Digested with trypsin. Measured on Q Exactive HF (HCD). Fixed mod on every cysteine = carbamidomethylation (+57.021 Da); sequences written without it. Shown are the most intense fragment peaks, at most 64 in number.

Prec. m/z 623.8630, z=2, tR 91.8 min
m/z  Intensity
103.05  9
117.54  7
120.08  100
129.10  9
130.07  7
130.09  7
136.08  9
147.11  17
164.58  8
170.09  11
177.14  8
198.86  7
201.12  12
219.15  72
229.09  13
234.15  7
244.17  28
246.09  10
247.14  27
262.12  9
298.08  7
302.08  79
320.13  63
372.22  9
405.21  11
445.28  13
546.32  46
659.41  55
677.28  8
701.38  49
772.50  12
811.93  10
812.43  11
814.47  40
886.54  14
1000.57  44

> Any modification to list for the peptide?
No, nothing to report.

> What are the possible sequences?
VFNNLITNALK
Estimated confidence: 0.99

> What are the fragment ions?
mz,ion
147.11,y1
445.28,y4
546.32,y5
659.41,y6
772.50,y7
886.54,y8
1000.57,y9
247.14,b2
129.10,y1-H2O
130.09,y1-NH3
219.15,a2
229.09,internal-NN
262.12,internal-FN
120.08,F immonium

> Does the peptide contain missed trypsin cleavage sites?
No site was missed.

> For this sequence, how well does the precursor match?
Expected m/z 623.8613; deviation +2.7 ppm.